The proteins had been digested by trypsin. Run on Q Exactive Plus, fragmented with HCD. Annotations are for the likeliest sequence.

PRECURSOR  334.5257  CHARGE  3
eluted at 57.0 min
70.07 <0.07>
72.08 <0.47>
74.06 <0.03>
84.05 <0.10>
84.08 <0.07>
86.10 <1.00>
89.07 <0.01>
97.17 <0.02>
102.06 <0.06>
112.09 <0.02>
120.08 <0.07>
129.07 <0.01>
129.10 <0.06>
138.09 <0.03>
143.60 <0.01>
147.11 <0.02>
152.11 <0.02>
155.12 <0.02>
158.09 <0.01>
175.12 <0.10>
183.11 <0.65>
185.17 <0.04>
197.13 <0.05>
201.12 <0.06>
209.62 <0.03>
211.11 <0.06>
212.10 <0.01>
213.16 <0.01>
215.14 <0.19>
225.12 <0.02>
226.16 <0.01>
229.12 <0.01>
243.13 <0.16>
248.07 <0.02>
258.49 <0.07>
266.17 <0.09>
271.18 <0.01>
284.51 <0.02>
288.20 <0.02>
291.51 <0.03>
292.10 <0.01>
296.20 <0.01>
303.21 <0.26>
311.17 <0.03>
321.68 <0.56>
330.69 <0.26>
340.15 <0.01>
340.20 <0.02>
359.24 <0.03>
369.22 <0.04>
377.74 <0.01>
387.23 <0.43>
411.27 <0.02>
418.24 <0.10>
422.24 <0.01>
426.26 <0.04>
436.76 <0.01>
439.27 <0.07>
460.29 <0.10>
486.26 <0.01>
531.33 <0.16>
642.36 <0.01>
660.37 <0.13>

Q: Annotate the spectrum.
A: y1 +R = 175.12 | y2 +K = 303.21 | y2 2+ = 152.11 | y3 +D = 418.24 | y3 2+ = 209.62 | y4 +I = 531.33 | y4 2+ = 266.17 | y5 +E = 660.37 | y5 2+ = 330.69 | y6 2+ +I = 387.23 | y6 3+ = 258.49 | y7 2+ +V = 436.76 | y7 3+ = 291.51 | b2 +EV = 229.12 | y1-NH3 = 158.09 | y2-NH3 2+ = 143.60 | y5-H2O = 642.36 | y5-H2O 2+ = 321.68 | b2-H2O = 211.11 | a1 = 102.06 | a2 = 201.12 | internal VI-CO = 185.17 | internal VI = 213.16 | internal IE-CO = 215.14 | internal IE-H2O = 225.12 | internal IE = 243.13 | internal EIDK = 486.26 | immonium V = 72.08 | immonium E-H2O = 84.05 | immonium K-NH3 = 84.08 | immonium L/I = 86.10 | immonium R-NH3 = 112.09

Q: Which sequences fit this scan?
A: EVIEIDKR
How sure: 99%
Apparently also in the isolation window: KPNVVTALR/3 at m/z 333.21, with b2 = 226.16 | y2 = 288.20 | b3 = 340.20 | y3 = 359.24 | b4 = 439.27 | y4 = 460.29